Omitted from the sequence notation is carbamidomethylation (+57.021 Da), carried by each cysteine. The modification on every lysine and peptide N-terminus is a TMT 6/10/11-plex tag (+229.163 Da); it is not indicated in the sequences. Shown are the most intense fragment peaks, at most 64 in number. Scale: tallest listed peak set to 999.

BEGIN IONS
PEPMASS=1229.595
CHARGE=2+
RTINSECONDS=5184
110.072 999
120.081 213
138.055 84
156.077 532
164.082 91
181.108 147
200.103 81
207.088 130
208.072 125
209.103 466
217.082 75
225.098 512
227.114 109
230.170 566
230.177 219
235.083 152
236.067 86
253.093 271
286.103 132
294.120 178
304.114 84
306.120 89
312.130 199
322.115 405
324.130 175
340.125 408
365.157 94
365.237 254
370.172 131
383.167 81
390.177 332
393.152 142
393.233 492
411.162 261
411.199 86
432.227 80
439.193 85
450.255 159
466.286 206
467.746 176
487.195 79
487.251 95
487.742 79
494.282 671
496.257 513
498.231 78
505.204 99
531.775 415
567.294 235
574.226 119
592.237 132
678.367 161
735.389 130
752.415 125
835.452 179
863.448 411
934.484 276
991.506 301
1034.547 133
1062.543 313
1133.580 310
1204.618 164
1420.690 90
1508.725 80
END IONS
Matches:
#1 YTPSGQAGAAASESLFVSN(deam)HAY [98%]
Share of listed intensity explained: 59% | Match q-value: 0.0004 | From protein: Fructose-bisphosphate aldolase A (ALDOA, P04075) | Protein positions: 343-364 | Species: Homo sapiens | Neutral mass: 2457.175 Da
Ions assigned:
mz,ion
110.07,immonium H
120.08,immonium F
200.10,internal AGA
230.17,intact tag
286.10,internal SES-H2O
304.11,internal SES
322.12,internal SN(deam)H-H2O
324.13,internal N(deam)HA
340.13,internal SN(deam)H
365.24,a1
370.17,internal PSGQ
390.18,y3
393.23,b1
411.16,internal SN(deam)HA
439.19,internal VSN(deam)H
466.29,a2
487.20,y4-H2O
494.28,b2
498.23,internal PSGQAG
505.20,y4
574.23,y5-H2O
592.24,y5
678.37,b4
735.39,b5
835.45,a6
863.45,b6
934.48,b7
991.51,b8
1034.55,a9
1062.54,b9
1133.58,b10
1204.62,b11
1420.69,b13

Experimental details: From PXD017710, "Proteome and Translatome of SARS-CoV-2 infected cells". This sample is of Homo sapiens origin. Sample conditions: run type: fraction series; material: cells; fraction: 7. Proteins were proteolysed with trypsin. Recorded with HCD fragmentation (instrument: Q Exactive HF).